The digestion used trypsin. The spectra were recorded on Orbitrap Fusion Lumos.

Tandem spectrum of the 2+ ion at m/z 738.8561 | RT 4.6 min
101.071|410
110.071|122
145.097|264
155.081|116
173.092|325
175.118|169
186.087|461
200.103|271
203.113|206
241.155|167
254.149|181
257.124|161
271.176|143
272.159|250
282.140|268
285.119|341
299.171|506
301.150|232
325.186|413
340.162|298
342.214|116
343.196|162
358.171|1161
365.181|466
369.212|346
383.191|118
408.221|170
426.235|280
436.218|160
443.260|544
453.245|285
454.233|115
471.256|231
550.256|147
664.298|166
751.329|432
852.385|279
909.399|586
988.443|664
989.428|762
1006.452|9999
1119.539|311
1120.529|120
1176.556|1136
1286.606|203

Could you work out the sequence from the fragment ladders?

The neutral mass is 1475.698 Da for the 2+ precursor at m/z 738.8561.

y ladder (C-terminus first), start = water + proton (19.018):
y1 175.118: +156.100 = R
y(n) 550.256: +375.138 = a stretch of undetermined residues
y(n) 664.298: +114.042 = N
y(n) 751.329: +87.031 = S
y(n) 852.385: +101.056 = T
y(n) 909.399: +57.014 = G
y(n) 1006.452: +97.053 = P
y(n) 1119.539: +113.087 = L/I
y(n) 1176.556: +57.017 = G
MH+ - last y ion: 300.15 = a stretch of undetermined residues

b ladder, starting at 1.007 for a proton, read from the N-terminus:
b2 173.092: +172.085 = tentatively A + T, order unknown
b3 301.150: +128.058 = Q
b4 358.171: +57.021 = G
b5 471.256: +113.085 = L/I

What the steps support is [gap 172.085]QGLPGTSN[gap 375.138]R; they leave the rest open. Any L could be I.

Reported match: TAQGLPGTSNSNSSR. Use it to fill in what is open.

- TA: calculated 172.085, observed 172.085
- SNSS: calculated 375.139, observed 375.138
The peptide's calculated mass is 1475.696 Da.

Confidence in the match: 0.99
Ion assignments: 1006.452 = y10, 358.171 = b4, 1176.556 = y12, 989.428 = y10-NH3, 988.443 = y10-H2O, 909.399 = y9, 443.260 = a5, 299.171 = internal-QGL, 186.087 = internal-QG, 751.329 = y7, 325.186 = internal-GLPG, 101.071 = imm. Q, 369.212 = internal-LPGT, 173.092 = b2, 1119.539 = y11, 340.162 = b4-H2O, 453.245 = b5-H2O, 852.385 = y8, 200.103 = internal-AQ, 145.097 = a2, 301.150 = b3, 471.256 = b5, 1286.606 = y13-H2O, 175.118 = y1, 664.298 = y6, 257.124 = internal-AQG, 550.256 = y5, 155.081 = b2-H2O, 454.233 = b5-NH3